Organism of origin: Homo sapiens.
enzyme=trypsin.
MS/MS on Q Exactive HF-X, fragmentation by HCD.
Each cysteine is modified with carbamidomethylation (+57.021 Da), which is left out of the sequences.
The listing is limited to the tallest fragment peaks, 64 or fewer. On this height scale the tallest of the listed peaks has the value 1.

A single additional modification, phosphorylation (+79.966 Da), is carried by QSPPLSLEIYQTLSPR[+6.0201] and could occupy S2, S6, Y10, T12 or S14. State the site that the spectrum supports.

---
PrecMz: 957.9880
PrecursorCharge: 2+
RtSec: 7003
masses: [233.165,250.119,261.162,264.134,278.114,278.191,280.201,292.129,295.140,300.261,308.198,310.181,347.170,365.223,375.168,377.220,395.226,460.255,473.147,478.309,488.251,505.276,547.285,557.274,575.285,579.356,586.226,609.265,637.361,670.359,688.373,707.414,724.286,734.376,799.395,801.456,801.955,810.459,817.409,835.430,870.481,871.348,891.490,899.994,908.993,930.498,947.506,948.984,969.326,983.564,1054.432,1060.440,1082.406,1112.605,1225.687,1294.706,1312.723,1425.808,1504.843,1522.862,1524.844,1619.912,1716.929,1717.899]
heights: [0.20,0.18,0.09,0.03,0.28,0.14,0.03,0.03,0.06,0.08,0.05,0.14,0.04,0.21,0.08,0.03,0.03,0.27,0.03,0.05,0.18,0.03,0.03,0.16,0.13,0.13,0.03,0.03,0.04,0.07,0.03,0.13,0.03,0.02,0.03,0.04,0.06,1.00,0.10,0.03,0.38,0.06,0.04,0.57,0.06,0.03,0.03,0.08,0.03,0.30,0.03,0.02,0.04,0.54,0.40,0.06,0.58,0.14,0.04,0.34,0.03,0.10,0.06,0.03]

A fit to y14++ at 810.459, y11 at 1312.723 and y13 at 1522.862 is obtained with S2 and not with S6. With the modification on S2 there is a fit to y14++ at 810.459, y9 at 1112.605 and y11 at 1312.723; with it on Y10 there is not. y14++ at 810.459, y9 at 1112.605 and y11 at 1312.723: consistent with S2, not with T12. Localized to S2: QS[+79.9663]PPLSLEIYQTLSPR[+6.0201].

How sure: high, 99%
Annotation:
- y2-NH3, 261.162
- internal YQ-CO, 264.134
- y2, 278.191
- internal YQ, 292.129
- b3-H3PO4, 295.140
- internal PPL, 308.198
- y3, 365.223
- internal PPLS, 395.226
- b4-NH3, 473.147
- y4, 478.309
- b5-H3PO4, 505.276
- y5, 579.356
- b5-NH3, 586.226
- internal PPLSLE, 637.361
- y6, 707.414
- y14-H2O++, 801.456
- y14-NH3++, 801.955
- y14++, 810.459
- y7, 870.481
- p-H3PO4++, 908.993
- p-H2O++, 948.984
- y8, 983.564
- y9, 1112.605
- y10, 1225.687
- y11-H2O, 1294.706
- y11, 1312.723
- y12, 1425.808
- y13-H2O, 1504.843
- y13, 1522.862
- y14, 1619.912